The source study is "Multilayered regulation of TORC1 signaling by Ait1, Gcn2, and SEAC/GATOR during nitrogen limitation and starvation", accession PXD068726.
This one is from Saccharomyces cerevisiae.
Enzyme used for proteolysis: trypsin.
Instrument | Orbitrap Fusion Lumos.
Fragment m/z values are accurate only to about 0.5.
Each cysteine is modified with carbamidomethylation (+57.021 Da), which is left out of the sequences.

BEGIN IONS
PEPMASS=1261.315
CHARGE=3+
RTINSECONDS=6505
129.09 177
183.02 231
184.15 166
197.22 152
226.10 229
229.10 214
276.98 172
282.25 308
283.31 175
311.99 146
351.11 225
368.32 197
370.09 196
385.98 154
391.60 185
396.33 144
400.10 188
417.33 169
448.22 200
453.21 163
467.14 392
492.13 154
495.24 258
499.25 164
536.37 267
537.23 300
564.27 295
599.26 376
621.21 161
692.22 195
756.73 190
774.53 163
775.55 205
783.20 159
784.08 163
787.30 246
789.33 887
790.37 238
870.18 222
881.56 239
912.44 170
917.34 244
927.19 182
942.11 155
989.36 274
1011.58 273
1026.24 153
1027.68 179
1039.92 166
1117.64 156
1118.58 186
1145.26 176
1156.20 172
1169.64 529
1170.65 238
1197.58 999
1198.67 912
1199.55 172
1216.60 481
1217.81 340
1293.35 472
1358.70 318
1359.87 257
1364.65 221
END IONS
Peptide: SRLNQPSQSAQPPGVNVPNPQGGIAAVQSDLEQNQR
Confidence: highly likely, 90%
Formula: C157H257N53O56
Bond coverage: 12 of 35
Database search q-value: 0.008
Residues whose order the peaks leave open: S1-Q5, P6-S7, Q8-Q11, P12-V15, N16-V17, P18-G23, S29-D30, L31-Q33, N34-R36
Fragment annotation:
ion	m/z
y3	417.33
y6	787.30
y8	989.36
y8 2+	495.24
y9	1117.64
y10	1216.60
y12	1358.70
y19 2+	1011.58
y25 2+	1293.35
b5	599.26
b7	783.20
b11	1197.58
b15 2+	774.53
b23 2+	1156.20
y3-NH3	400.10
b2-H2O	226.10
b4-H2O	453.21
b20-H2O 2+	1026.24
b11 13C	1198.67
y12 13C	1359.87